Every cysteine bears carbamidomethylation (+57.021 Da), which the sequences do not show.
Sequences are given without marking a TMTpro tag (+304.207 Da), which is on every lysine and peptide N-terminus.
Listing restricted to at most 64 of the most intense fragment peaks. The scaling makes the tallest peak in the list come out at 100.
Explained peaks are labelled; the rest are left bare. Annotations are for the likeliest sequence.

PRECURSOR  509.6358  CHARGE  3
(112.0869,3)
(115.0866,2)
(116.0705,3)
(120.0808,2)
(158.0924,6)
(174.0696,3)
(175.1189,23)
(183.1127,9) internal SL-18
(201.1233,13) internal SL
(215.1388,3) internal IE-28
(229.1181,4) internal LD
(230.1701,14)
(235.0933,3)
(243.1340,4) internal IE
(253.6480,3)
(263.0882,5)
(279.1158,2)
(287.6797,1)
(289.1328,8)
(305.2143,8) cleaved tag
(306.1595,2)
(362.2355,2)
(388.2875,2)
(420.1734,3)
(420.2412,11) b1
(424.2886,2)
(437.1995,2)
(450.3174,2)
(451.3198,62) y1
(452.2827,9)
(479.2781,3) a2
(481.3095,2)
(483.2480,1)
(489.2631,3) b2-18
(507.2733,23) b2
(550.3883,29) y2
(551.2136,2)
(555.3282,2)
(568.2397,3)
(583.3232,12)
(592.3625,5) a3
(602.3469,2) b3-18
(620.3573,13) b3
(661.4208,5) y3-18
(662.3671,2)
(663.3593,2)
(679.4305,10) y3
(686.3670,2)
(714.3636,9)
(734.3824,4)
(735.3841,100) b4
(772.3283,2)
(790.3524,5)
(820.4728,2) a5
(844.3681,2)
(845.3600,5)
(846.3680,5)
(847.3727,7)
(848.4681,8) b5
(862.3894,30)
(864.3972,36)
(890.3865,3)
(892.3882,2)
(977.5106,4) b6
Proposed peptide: DSLDIEVK
Conf.: 0.99
Runners-up: n/a
PTMs: only the fixed ones | Monoisotopic mass: 1525.8849 Da | Error: +0.5 ppm | Matched intensity: 57% | Bonds covered: 7 of 7 | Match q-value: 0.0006 | Neutral mass: 1525.886 Da | Order not fixed by the main ion series: none

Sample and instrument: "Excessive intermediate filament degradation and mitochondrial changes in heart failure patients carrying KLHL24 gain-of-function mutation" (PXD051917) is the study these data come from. The sample was obtained from Homo sapiens. Protein cleavage by trypsin. The peptide ions were fragmented by HCD; the mass spectrometer was Orbitrap Exploris 480.